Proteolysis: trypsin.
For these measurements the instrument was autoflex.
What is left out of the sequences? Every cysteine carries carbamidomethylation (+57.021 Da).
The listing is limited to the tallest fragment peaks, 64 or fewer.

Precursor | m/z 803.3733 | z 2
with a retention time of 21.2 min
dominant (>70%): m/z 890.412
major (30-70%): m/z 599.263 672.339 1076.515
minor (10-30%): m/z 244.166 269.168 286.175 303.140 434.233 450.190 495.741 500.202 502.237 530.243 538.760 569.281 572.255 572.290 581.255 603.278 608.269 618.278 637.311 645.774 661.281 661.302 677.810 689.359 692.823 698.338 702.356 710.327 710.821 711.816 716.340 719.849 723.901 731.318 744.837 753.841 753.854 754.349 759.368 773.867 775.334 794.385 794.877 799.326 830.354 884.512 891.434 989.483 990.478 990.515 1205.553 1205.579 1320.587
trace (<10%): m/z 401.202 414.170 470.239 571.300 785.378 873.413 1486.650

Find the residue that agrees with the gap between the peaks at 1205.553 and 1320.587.
It works out to 115.034, which fits aspartate (D) (residue mass 115.027).

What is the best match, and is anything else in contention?
VSVDESVMSTHSTAR (confidence 99%)

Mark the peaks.
286.18: b3; 401.20: b4; 434.23: y4; 530.24: b5; 538.76: y10 2+; 571.30: y5; 599.26: b6-H2O; 603.28: y11 2+; 672.34: y6; 698.34: b7-H2O; 710.33: y13 2+; 716.34: b7; 744.84: y14-H2O 2+; 753.84: y14 2+; 754.35: y14 2+ iso1; 759.37: y7; 890.41: y8; 989.48: y9; 1076.52: y10; 1205.55: y11; 1320.59: y12